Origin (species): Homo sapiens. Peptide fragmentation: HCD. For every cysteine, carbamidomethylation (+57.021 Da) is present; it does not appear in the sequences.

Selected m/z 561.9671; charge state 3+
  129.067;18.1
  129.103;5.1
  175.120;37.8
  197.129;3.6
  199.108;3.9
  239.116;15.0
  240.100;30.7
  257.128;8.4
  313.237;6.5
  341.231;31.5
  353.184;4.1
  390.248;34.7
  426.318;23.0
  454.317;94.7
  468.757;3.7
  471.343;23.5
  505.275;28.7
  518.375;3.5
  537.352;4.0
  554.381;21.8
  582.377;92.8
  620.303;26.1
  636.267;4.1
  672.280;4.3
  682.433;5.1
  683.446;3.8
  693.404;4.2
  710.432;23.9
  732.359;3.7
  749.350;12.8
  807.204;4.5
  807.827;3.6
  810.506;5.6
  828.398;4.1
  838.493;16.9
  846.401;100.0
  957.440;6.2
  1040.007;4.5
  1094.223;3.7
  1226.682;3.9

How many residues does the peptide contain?
Number of residues: 14.

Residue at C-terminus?
Arginine (R)

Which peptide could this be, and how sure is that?
RALLQQQPEDDSKR 0.99

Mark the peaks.
175.120 y1+, 257.128 int QQ, 313.237 a3+, 341.231 b3+, 390.248 y3+, 426.318 a4+, 454.317 b4+, 505.275 y4+, 554.381 a5+, 582.377 b5+, 620.303 y5+, 693.404 b6-NH3+, 710.432 b6+, 749.350 y6+, 828.398 y7-H2O+, 838.493 b7+, 846.401 y7+, 957.440 y8-NH3+

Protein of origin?
Signal recognition particle subunit SRP68 (SRP68, Q9UHB9), residues 404 to 417.

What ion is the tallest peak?
mz=846.401; ion=y7+; description=the last 7 residues (PEDDSKR), charge 1+